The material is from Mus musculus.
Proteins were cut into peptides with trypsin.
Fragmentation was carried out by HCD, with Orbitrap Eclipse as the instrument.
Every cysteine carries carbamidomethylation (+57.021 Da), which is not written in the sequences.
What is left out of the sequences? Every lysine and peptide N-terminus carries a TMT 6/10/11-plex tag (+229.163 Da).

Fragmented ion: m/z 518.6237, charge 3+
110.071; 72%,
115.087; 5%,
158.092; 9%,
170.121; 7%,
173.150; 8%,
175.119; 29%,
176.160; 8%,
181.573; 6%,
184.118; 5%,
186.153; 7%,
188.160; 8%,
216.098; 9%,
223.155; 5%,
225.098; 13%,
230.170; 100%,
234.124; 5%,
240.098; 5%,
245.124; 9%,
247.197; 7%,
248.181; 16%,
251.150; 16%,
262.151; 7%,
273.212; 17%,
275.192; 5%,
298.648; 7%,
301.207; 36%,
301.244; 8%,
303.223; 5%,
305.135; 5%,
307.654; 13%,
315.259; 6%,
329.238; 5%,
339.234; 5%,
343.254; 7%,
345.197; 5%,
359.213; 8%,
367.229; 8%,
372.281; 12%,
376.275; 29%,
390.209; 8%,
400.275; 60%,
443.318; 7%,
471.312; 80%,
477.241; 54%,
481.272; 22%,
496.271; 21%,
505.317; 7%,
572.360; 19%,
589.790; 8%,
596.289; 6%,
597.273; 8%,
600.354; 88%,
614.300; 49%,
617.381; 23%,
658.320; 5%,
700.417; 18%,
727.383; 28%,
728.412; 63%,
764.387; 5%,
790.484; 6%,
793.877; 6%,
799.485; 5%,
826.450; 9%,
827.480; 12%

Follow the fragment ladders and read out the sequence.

Neutral mass 1552.849 Da (precursor m/z 518.6237, 3+).

Series: y; read from: C-terminus; start: water plus a proton (19.018):
y1 175.119: +156.101 = R
y2 262.151: +87.032 = S
y3 390.209: +128.058 = Q
y4 477.241: +87.032 = S
y5 614.300: +137.059 = H
y6 727.383: +113.083 = L/I
y7 826.450: +99.067 = V
Subtracting the last y ion from MH+: 727.41 = a gap of unknown composition

b ions read from the N-terminal end; the starting point is a proton (1.007):
b1 301.207: +300.200 = A with the terminal +229.16
b2 400.275: +99.068 = V
b3 471.312: +71.037 = A
b4 600.354: +129.042 = E
b5 728.412: +128.058 = Q
b6 827.480: +99.068 = V

The matching sequence is AVAEQVLHSQSR, which has a calculated mass of 1552.852 Da. The ladders do not distinguish L from I.

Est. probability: 99%
Labelled peaks: whole tag at 230.17, b4 at 600.35, b3 at 471.31, imm(H) at 110.07, b5 at 728.41, b2 at 400.28, y4 at 477.24, y5 at 614.30, b1 at 301.21, y1 at 175.12, y6 at 727.38, a4 at 572.36, a5 at 700.42, a1 at 273.21, internal LH at 251.15, internal HS at 225.10, y5²⁺ at 307.65, a2 at 372.28, b6 at 827.48, y1-NH3 at 158.09, y2-NH3 at 245.12, internal SQ at 216.10, y7 at 826.45, y5-NH3 at 597.27, y3 at 390.21, y2 at 262.15, y5-H2O²⁺ at 298.65, a3 at 443.32, y5-H2O at 596.29, internal LH-CO at 223.16, a6 at 799.49